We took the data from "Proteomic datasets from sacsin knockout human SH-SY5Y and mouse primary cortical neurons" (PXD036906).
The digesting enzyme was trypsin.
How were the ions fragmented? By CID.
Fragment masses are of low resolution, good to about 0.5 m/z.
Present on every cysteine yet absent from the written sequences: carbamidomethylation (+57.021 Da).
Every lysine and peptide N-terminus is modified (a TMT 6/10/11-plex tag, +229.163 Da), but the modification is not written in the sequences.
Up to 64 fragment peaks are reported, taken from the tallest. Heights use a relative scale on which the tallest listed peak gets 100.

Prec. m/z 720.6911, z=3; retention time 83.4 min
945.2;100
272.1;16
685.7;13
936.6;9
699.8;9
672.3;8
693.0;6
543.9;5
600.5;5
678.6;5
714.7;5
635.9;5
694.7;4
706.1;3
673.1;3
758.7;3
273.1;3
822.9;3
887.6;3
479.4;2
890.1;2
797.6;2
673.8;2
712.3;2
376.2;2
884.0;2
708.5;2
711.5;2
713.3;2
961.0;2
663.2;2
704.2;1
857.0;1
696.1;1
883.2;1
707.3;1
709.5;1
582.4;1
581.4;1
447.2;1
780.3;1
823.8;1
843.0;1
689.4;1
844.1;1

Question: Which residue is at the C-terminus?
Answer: Arginine, written R.

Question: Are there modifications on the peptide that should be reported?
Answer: No, none to report.

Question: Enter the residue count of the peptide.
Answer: Peptide length = 16 residues.

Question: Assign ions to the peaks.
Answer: y2+ (272.1), b9++ (635.9), b10++ (693.0), b4+ (706.1), b4+ isotope (707.3), precursor-H2O+++ (714.7), b12++ (822.9), y7+ (890.1), b14-NH3++ (936.6), b14++ (945.2)

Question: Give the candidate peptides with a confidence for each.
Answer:
- ITYVHNELANMEEDPR 99%

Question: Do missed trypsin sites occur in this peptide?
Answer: Missed cleavages: none.